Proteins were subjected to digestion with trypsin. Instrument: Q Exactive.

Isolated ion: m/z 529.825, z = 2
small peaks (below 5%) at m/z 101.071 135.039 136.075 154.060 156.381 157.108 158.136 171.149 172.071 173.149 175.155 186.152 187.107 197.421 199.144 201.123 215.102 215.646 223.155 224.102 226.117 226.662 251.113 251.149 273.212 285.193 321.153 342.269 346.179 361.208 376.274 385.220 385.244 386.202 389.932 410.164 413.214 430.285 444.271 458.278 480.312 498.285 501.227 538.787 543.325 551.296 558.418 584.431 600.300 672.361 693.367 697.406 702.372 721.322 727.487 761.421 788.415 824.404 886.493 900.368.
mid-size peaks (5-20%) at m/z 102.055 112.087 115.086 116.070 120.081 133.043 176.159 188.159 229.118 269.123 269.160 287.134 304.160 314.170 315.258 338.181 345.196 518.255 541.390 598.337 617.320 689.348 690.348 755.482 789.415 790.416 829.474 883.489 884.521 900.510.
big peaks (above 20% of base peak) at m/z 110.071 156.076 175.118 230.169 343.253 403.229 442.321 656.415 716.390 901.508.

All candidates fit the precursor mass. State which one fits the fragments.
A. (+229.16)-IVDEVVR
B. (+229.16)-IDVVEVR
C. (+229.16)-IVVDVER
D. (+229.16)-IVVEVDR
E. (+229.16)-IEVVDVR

Answer: C
Ion types: b and y; matched: 6 for A, 7 for B, 12 for C, 8 for D and 4 for E.

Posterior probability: 99%
Fragment matches:
| m/z | ion |
|---|---|
| 175.118 | y1 |
| 656.415 | b4 |
| 403.229 | y3 |
| 230.169 | tag ion |
| 343.253 | b1 |
| 716.390 | y6 |
| 442.321 | b2 |
| 755.482 | b5 |
| 315.258 | a1 |
| 541.390 | b3 |
| 884.521 | b6 |
| 102.055 | imm E |
| 287.134 | y2-NH3 |
| 112.087 | imm R-NH3 |
| 617.320 | y5 |
| 314.170 | internal VVD |
| 518.255 | y4 |
| 304.160 | y2 |
| 229.118 | internal VE |
| 215.102 | internal VD |
| 386.202 | y3-NH3 |
| 201.123 | internal VE-CO |
| 727.487 | a5 |
| 157.108 | y1-H2O |
| 501.227 | y4-NH3 |
| 187.107 | internal VD-CO |
| 600.300 | y5-NH3 |
| 171.149 | internal VV-CO |
| 199.144 | internal VV |
| 385.220 | y3-H2O |